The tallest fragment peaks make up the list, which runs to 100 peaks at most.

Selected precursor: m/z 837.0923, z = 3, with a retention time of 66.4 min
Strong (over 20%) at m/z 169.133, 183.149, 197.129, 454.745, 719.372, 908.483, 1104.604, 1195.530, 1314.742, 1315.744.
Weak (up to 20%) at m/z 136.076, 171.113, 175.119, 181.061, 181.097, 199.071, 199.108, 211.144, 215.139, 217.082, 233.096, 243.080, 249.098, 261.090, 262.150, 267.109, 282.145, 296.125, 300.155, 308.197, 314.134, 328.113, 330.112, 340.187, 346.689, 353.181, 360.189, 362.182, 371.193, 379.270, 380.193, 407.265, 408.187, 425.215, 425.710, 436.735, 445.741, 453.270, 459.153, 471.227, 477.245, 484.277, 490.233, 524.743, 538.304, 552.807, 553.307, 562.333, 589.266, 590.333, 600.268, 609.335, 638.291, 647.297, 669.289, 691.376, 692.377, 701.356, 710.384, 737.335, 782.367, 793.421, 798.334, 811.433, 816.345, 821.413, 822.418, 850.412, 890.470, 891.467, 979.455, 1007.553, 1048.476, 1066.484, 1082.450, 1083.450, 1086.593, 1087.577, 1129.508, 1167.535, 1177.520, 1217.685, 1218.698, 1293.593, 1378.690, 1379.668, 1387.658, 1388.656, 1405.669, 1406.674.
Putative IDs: {"HELPLEMESEPLPVPTTAIYSR": 0.99}
Modifications: none | Molecular formula: C112H177N27O36S | Monoisotopic mass: 2508.2570 Da | Precursor error: -0.8 ppm | Intensity explained: 93% | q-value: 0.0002 | Neutral mass: 2508.255 Da
Peak identities: immonium Y at 136.076, PV-CO internal at 169.133, PT-CO internal at 171.113, y1+ at 175.119, PT-H2O internal at 181.097, LP-CO internal at 183.149, PV internal at 197.129, ES-H2O internal at 199.071, PT internal at 199.108, LP internal at 211.144, ES internal at 217.082, EM-CO internal at 233.096, EM-H2O internal at 243.080, b2-H2O+ at 249.098, EM internal at 261.090, y2+ at 262.150, b2+ at 267.109, PTT-H2O internal at 282.145, SEP-H2O internal at 296.125, PTT internal at 300.155, PLP internal at 308.197, SEP internal at 314.134, ELP internal at 340.187, y6-H2O++ at 346.689, b6++ at 360.189, b3-H2O+ at 362.182, PTTA internal at 371.193, b3+ at 380.193, PLPV internal at 407.265, y3-NH3+ at 408.187, y3+ at 425.215, b7++ at 425.710, y8-H2O++ at 445.741, ELPL internal at 453.270, y8++ at 454.745, PLEM internal at 471.227, b4+ at 477.245, PTTAI internal at 484.277, b8++ at 490.233, b9-H2O++ at 524.743, y4+ at 538.304, y10++ at 552.807, y10++ isotope at 553.307, a5+ at 562.333, b10-H2O++ at 589.266, b5+ at 590.333, PLEME internal at 600.268, y5+ at 609.335, a6+ at 691.376, y6-H2O+ at 692.377, b6-H2O+ at 701.356, y6+ at 710.384, b6+ at 719.372, y7-H2O+ at 793.421, y7+ at 811.433, a7+ at 822.418, b7+ at 850.412, y8-H2O+ at 890.470, y8+ at 908.483, b8+ at 979.455, y9+ at 1007.553, b9-H2O+ at 1048.476, b9+ at 1066.484, y10-H2O+ at 1086.593, y10-NH3+ at 1087.577, y10+ at 1104.604, a10+ at 1167.535, b10-H2O+ at 1177.520, b10+ at 1195.530, y11+ at 1217.685, y11+ isotope at 1218.698, y12+ at 1314.742, y12+ isotope at 1315.744, b12-H2O+ at 1387.658, b12-H2O+ isotope at 1388.656, b12+ at 1405.669, b12+ isotope at 1406.674

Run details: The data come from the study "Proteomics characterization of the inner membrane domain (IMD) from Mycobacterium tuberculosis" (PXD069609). Biological source: Mycobacterium tuberculosis TBR27. The sample: material: inner membrane domain fraction; medium: Middlebrook 7H9 with OADC. Enzyme used for proteolysis: trypsin. Acquisition instrument: Q Exactive.